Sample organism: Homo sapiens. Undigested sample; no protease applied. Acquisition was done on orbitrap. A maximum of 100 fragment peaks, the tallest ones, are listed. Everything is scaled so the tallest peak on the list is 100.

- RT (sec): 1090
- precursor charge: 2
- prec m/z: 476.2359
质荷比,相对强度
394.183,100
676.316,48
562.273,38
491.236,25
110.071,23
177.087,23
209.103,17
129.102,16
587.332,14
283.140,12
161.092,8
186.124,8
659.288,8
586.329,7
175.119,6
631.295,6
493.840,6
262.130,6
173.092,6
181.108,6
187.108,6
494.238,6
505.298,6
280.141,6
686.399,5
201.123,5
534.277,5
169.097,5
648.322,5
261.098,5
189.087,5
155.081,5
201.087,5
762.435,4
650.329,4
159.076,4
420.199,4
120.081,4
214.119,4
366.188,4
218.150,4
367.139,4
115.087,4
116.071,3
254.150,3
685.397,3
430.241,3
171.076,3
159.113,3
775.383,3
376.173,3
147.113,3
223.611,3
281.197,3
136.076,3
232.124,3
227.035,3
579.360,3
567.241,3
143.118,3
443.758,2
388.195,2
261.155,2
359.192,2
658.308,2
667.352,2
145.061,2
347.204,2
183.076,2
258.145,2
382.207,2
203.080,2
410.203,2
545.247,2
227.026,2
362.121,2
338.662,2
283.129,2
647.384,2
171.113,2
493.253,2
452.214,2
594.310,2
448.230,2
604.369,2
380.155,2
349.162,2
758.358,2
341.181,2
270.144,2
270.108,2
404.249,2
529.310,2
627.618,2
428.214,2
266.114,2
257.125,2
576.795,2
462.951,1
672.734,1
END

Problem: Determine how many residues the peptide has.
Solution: It has 10 residues.

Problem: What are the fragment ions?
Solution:
* 394.18 = b(4)
* 676.32 = b(7)
* 562.27 = b(6)
* 491.24 = b(5)
* 110.07 = Imm-H
* 177.09 = y(2)
* 209.10 = b(2)
* 283.14 = int(ANP)
* 186.12 = int(NV-CO)
* 659.29 = b(7)-NH3
* 262.13 = b(3)-H2O
* 181.11 = a(2)
* 187.11 = int(VS)
* 280.14 = b(3)
* 534.28 = a(6)
* 169.10 = int(PA)
* 648.32 = a(7)
* 159.08 = y(2)-H2O
* 214.12 = int(NV)
* 366.19 = a(4)
* 159.11 = int(VS-CO)
* 775.38 = b(8)
* 376.17 = b(4)-H2O
* 388.20 = b(8)^2
* 658.31 = b(7)-H2O
* 258.15 = y(3)-H2O
* 382.21 = int(PANV)
* 545.25 = b(6)-NH3
* 338.66 = b(7)^2
* 758.36 = b(8)-NH3
* 257.13 = int(AAN)

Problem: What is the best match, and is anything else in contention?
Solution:
* HAANPANVSA [99%]

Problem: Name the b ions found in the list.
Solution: b2, b3, b4, b5, b6, b7 and b8.

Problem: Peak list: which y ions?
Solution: y2.

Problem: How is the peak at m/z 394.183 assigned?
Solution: m/z: 394.183 | Ion: b(4) | Description: the first 4 residues (HAAN), charge 1+